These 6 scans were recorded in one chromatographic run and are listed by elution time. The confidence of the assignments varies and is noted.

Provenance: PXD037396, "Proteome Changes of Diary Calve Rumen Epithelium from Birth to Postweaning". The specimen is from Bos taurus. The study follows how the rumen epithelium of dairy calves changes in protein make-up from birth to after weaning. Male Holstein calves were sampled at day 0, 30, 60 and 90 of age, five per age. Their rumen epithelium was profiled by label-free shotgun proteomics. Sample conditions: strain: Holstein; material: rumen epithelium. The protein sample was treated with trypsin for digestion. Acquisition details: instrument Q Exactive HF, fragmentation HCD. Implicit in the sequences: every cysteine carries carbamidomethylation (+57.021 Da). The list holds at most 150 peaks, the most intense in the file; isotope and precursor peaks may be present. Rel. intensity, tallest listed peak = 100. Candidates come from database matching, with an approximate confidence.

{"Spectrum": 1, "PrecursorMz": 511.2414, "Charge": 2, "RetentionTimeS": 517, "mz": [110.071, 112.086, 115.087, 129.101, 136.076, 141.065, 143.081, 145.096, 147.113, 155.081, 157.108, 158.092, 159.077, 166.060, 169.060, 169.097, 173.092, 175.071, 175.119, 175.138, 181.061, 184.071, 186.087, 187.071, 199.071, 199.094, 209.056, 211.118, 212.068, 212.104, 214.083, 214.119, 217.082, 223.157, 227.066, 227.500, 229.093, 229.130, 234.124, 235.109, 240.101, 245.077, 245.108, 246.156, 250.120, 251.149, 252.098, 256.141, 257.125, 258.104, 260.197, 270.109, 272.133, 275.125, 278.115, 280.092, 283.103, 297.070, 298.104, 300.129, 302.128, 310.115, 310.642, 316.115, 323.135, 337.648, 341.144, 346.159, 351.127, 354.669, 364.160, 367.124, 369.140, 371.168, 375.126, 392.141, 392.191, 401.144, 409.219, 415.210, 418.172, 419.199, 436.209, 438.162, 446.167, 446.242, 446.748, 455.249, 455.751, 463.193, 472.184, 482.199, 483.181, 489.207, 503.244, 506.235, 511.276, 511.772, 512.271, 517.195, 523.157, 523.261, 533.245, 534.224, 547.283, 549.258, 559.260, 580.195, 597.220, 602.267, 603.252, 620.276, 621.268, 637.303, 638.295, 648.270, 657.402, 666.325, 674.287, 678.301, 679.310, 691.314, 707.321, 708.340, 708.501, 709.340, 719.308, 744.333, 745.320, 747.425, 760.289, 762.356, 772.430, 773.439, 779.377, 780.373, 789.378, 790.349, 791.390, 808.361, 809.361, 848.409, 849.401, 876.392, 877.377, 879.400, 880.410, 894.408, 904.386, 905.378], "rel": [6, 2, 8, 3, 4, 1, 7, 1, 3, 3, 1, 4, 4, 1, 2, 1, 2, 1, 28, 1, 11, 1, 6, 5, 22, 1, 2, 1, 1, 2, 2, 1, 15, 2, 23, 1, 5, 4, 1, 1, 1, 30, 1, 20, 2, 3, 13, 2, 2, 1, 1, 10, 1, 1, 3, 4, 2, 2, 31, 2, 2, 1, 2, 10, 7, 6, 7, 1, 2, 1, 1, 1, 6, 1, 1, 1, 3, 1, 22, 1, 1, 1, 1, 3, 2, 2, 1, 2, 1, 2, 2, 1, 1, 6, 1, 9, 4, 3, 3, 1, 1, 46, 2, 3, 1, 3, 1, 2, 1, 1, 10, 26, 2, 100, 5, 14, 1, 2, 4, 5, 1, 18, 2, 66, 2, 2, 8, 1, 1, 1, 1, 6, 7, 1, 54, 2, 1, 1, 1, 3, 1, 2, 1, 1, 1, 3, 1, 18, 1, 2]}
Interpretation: AAATYEHMK, 60%; else other, 40%
Marked peaks:
imm. H 110.071
a2 115.087
y1-H2O 129.101
imm. Y 136.076
b2 143.081
y1 147.113
b3 214.119
y3 415.210
y5 707.321
b7 744.333
y6-H2O 790.349
y6 808.361
y6+i 809.361
y7 879.400
y7+i 880.410
Probable second peptide in the scan: EDAANNYAR (2+), giving y1 175.119, b2 245.077, y2 246.156, b3 316.115, y3 409.219, y4 523.261, y5 637.303, y6 708.340, y7 779.377, y8 894.408

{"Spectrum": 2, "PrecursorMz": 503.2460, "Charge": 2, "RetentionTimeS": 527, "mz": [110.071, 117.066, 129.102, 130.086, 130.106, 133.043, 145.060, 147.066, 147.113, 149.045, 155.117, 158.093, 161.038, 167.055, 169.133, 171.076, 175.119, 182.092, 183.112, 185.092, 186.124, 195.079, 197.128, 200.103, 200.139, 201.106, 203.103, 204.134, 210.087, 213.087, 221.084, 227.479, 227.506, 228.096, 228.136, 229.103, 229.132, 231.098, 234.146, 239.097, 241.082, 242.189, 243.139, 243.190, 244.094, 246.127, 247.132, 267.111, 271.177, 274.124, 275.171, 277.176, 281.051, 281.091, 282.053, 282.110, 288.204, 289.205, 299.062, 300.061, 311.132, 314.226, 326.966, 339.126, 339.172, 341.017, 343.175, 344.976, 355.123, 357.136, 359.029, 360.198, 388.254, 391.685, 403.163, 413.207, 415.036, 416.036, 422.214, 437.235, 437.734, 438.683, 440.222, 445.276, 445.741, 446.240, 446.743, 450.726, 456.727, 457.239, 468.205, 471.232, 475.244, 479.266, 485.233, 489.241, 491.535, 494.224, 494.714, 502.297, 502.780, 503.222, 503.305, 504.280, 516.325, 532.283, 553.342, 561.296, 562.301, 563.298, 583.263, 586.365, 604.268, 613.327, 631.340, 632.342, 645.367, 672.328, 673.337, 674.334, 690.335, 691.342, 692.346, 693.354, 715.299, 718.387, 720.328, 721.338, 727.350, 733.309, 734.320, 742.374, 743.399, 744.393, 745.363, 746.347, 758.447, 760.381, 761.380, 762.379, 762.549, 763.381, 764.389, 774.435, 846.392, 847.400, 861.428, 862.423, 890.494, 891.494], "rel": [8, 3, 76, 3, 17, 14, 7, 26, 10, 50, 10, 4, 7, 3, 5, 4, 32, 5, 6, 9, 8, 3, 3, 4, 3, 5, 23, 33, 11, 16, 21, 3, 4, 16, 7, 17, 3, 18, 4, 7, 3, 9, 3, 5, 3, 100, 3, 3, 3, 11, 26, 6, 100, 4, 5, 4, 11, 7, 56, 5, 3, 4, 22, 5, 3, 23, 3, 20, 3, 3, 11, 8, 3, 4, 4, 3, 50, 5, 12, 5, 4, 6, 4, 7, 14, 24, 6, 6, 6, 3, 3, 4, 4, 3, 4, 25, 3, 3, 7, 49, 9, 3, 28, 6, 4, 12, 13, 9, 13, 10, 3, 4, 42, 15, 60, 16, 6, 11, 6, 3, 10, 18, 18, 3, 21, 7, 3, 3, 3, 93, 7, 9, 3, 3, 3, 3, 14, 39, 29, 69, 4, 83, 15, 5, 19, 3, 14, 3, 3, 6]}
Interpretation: GSTEEGGLAGK, 99%
PTMs: none; Protein match: Ladinin 1 (LAD1, A0A3S5ZP82)
Marked peaks:
a2 117.066
y1-H2O 129.102
y1-NH3 130.086
y1-H2O+i 130.106
b2 145.060
y1 147.113
y2-H2O 186.124
y2 204.134
b3-H2O 228.096
y6-NH3^2 243.139
y3 275.171
b4-H2O 357.136
y4 388.254
y9-H2O^2 422.214
y5 445.276
y7-H2O 613.327
y7 631.340
y7+i 632.342
y8-H2O 742.374
y8 760.381
y8+i 761.380
y9 861.428
Probable second peptide in the scan: CLEDENAR (2+), giving y1 175.119, b2 274.124, y3 360.198, b3 403.163, y4 489.241, y5 604.268, y6 733.309, y7 846.392

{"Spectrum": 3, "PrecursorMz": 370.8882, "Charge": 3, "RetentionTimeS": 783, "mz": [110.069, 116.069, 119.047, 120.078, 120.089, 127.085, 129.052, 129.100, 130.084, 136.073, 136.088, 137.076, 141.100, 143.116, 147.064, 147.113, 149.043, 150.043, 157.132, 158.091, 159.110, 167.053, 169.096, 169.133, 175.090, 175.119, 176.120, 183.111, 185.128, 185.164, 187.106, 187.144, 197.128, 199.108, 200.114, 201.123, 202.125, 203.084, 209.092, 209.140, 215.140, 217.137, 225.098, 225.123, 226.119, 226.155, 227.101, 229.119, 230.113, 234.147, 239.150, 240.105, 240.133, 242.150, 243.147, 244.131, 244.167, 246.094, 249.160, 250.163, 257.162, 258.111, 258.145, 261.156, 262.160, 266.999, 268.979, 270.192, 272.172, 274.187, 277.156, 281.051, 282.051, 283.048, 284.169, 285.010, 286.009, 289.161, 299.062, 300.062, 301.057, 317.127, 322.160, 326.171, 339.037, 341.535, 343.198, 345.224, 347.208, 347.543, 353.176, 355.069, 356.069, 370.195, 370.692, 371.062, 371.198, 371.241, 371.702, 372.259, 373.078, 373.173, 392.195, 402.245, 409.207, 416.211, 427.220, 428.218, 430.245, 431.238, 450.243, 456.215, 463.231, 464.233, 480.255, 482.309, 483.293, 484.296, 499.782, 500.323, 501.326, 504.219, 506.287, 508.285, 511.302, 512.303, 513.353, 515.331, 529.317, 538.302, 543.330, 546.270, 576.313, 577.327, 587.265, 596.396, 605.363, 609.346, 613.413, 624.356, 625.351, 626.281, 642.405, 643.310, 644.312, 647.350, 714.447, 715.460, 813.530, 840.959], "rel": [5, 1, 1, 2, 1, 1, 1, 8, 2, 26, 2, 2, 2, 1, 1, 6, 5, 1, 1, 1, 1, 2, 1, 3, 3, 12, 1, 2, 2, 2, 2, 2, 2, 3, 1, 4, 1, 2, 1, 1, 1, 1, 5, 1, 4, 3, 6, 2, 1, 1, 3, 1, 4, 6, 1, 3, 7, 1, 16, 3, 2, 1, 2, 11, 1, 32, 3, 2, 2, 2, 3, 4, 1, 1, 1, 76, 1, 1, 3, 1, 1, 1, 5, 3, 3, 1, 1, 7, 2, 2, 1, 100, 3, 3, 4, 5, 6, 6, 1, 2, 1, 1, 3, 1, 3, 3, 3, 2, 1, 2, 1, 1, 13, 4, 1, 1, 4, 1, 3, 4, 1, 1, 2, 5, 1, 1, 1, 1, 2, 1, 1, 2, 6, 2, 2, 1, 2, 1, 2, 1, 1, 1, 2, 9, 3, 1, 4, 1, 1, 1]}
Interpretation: APEVTIQKPK, 90%
PTMs: none; Protein match: AHNAK nucleoprotein (AHNAK, A0A3Q1NE82)
Marked peaks:
a2 141.100
y1 147.113
b2 169.096
y2-H2O 226.155
y4-NH3^2 242.150
y2 244.167
y9^3 347.208
y9^3+i 347.543
b5-H2O 480.255
y4-H2O 482.309
y4-NH3 483.293
y4-NH3+i 484.296
y4 500.323
y4+i 501.326
y9-H2O^2 511.302
y5 613.413
y6 714.447
y7 813.530

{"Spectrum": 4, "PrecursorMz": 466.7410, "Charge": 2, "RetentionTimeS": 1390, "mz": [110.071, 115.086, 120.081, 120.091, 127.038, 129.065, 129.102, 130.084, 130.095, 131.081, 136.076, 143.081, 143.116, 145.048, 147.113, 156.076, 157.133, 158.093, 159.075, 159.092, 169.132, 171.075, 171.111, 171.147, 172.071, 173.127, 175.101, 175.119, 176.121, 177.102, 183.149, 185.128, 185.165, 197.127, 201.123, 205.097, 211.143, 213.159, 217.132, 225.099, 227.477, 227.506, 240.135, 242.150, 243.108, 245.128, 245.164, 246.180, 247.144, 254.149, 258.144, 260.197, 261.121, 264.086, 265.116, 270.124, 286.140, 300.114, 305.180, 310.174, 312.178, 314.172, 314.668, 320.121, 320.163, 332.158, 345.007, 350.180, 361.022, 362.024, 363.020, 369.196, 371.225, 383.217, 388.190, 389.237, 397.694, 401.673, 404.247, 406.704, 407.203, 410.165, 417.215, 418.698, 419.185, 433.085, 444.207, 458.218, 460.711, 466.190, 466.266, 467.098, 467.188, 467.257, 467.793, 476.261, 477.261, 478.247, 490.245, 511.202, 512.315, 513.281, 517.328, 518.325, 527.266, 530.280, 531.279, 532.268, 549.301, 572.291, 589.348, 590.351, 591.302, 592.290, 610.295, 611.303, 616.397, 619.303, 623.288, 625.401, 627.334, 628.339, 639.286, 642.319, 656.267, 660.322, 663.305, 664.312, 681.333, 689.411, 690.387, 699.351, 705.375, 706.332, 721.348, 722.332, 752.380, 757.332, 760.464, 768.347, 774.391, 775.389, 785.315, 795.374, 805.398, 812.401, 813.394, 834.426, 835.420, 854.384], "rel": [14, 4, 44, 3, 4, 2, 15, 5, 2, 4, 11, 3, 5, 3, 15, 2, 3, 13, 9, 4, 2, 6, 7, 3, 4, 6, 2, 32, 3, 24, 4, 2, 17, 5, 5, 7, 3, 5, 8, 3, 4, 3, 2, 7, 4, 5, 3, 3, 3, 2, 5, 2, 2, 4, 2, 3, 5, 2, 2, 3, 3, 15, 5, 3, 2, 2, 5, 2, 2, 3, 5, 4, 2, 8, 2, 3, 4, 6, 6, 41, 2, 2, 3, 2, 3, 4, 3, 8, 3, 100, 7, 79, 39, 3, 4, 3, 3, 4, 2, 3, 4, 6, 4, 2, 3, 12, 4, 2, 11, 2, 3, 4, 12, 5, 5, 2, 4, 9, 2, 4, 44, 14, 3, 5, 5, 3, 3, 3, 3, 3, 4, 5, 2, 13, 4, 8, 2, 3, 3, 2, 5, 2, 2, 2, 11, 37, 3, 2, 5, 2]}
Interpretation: SAFPFAHR, 99%
PTMs: none; Protein match: Phosphopantothenate--cysteine ligase (PPCS, A0A3S5ZP75)
Marked peaks:
imm. H 110.071
imm. F 120.081
a2 131.081
y1-NH3 158.093
b2 159.075
y1 175.119
y1+i 176.121
y2 312.178
y5^2 314.172
y3 383.217
precursor-NH3^2 458.218
y4 530.280
y4+i 531.279
y5 627.334
y5+i 628.339
y6 774.391
y6+i 775.389
Probable second peptide in the scan: LSHANSAVVLSAVK (3+), giving y1 147.113, b2 201.123, y2 246.180, y4 404.247, b6 610.295, y6 616.397, b7 681.333

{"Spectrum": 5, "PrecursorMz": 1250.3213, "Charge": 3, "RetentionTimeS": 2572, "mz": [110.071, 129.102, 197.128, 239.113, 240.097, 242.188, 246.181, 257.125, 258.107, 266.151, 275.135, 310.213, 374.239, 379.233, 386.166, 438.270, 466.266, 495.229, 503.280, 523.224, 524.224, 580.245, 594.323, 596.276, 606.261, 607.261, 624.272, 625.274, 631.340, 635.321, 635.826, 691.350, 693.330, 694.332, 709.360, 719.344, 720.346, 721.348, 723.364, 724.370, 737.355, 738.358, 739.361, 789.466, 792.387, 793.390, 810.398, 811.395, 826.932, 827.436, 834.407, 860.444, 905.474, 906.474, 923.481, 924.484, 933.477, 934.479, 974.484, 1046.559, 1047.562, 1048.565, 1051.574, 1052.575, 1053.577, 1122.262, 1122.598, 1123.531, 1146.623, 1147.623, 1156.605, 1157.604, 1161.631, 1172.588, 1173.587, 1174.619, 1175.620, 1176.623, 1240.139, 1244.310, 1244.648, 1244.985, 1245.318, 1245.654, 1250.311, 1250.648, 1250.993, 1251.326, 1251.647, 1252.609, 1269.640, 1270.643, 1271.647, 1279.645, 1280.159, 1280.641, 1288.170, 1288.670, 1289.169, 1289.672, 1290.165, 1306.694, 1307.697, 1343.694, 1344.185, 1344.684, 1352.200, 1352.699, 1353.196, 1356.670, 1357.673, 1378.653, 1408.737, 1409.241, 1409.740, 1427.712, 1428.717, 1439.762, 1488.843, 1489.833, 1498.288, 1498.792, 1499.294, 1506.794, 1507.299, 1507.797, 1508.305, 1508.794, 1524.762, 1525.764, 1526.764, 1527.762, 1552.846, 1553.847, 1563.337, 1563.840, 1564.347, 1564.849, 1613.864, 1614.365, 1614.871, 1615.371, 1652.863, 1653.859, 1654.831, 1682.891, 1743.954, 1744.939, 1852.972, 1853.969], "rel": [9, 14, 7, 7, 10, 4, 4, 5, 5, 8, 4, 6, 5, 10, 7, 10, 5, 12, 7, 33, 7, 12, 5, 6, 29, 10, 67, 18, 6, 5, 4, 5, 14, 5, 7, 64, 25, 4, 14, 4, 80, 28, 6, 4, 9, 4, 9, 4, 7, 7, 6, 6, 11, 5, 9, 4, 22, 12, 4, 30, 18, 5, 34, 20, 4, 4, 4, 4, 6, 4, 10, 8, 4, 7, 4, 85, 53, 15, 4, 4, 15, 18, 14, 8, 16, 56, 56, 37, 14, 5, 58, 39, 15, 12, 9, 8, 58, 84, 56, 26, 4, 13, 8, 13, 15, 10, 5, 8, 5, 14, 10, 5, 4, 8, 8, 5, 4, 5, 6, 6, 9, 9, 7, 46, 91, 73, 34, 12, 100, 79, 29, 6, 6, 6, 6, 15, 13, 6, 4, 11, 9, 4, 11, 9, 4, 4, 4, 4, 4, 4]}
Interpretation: [Acetyl]-SQQHTLPVIQPPALSQESLKPASPPTNTQQEQVK, 99%
PTMs: acetylation on the N-terminus; Protein match: Involucrin (IVL, A0ABI0P6Q9)
Marked peaks:
imm. H 110.071
y1-H2O 129.102
PV internal 197.128
HT internal 239.113
b2-H2O 240.097
LK internal 242.188
y2 246.181
QQ internal 257.125
b2 258.107
PPA internal 266.151
LPV internal 310.213
y3 374.239
PPAL internal 379.233
b3 386.166
PVIQ internal 438.270
PPALS internal 466.266
a4 495.229
y4 503.280
b4 523.224
b4+i 524.224
PPALSQ internal 594.323
a5 596.276
b5-H2O 606.261
b5-H2O+i 607.261
b5 624.272
b5+i 625.274
y5 631.340
y11^2 635.321
y11^2+i 635.826
a6 709.360
b6-H2O 719.344
b6-H2O+i 720.346
b6-H2O+2i 721.348
b6 737.355
b6+i 738.358
b6+2i 739.361
y15^2 826.932
y15^2+i 827.436
b7 834.407
y7 860.444
b8 933.477
b8+i 934.479
y8 974.484
b9 1046.559
b9+i 1047.562
b9+2i 1048.565
a10 1146.623
a10+i 1147.623
b10-H2O 1156.605
b10-H2O+i 1157.604
b21^2 1161.631
y10 1172.588
y10+i 1173.587
b10 1174.619
b10+i 1175.620
b10+2i 1176.623
precursor-H2O^3 1244.310
precursor-NH3^3 1244.648
precursor-NH3^3+i 1244.985
precursor-NH3^3+2i 1245.318
precursor-NH3^3+3i 1245.654
precursor^3 1250.311
precursor^3+i 1250.648
precursor^3+2i 1250.993
precursor^3+3i 1251.326
y11-NH3 1252.609
y11 1269.640
y11+i 1270.643
y11+2i 1271.647
y24-NH3^2 1279.645
y24^2 1288.170
y24^2+i 1288.670
y24^2+2i 1289.169
y24^2+3i 1289.672
y25-NH3^2 1343.694
y25-NH3^2+i 1344.185
y25-NH3^2+2i 1344.684
y25^2 1352.200
y25^2+i 1352.699
y25^2+2i 1353.196
y12 1356.670
y12+i 1357.673
y26^2 1408.737
y26^2+i 1409.241
y26^2+2i 1409.740
y13 1427.712
y13+i 1428.717
b13 1439.762
y28-NH3^2 1498.288
y28-NH3^2+i 1498.792
y28-NH3^2+2i 1499.294
y28^2 1506.794
y28^2+i 1507.299
y28^2+2i 1507.797
y28^2+3i 1508.305
y14 1524.762
y14+i 1525.764
y14+2i 1526.764
y14+3i 1527.762
b14 1552.846
b14+i 1553.847
y29^2 1563.337
y29^2+i 1563.840
y29^2+2i 1564.347
y29^2+3i 1564.849
y30^2 1613.864
y30^2+i 1614.365
y30^2+2i 1614.871
y30^2+3i 1615.371
y15 1652.863
y15+i 1653.859
y17 1852.972
y17+i 1853.969

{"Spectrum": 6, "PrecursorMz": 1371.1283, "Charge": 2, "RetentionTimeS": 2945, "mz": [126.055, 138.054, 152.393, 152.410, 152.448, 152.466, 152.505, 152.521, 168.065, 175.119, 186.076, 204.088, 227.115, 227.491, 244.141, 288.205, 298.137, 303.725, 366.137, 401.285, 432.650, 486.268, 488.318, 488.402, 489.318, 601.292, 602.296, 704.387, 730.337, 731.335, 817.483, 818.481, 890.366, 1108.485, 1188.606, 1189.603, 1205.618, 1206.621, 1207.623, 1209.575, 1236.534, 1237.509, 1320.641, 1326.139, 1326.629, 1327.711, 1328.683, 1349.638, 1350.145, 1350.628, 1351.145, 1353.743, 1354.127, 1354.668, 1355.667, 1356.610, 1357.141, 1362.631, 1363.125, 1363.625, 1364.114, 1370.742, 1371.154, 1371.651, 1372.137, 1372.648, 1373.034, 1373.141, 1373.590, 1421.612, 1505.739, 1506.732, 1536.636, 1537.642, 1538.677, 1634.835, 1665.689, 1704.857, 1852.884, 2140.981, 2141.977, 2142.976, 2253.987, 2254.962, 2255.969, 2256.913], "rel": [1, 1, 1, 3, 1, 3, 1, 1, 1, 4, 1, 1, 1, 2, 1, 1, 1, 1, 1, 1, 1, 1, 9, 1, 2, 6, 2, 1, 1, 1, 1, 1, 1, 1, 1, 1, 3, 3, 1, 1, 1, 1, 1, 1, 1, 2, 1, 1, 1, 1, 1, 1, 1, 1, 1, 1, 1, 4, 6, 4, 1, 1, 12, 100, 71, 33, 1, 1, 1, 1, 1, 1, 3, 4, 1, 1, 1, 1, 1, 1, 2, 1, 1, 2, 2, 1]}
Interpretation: SRELDECFAQANDQMEITDSLIR, 99%
PTMs: only the fixed ones; Protein match: Desmoplakin (DSP, E1BKT9)
Marked peaks:
y1 175.119
b2-NH3 227.115
b2 244.141
y2 288.205
y3 401.285
b4 486.268
y4 488.318
y4+i 489.318
b5 601.292
b5+i 602.296
y6 704.387
b6 730.337
b6+i 731.335
y7 817.483
y7+i 818.481
b7 890.366
b9 1108.485
y10-NH3 1188.606
y10-NH3+i 1189.603
y10 1205.618
y10+i 1206.621
y10+2i 1207.623
b10 1236.534
y11 1320.641
precursor-NH3^2 1362.631
precursor-NH3^2+i 1363.125
precursor-NH3^2+2i 1363.625
b12 1421.612
y13 1505.739
y13+i 1506.732
b13 1536.636
b13+i 1537.642
y18 2140.981
y18+i 2141.977
y18+2i 2142.976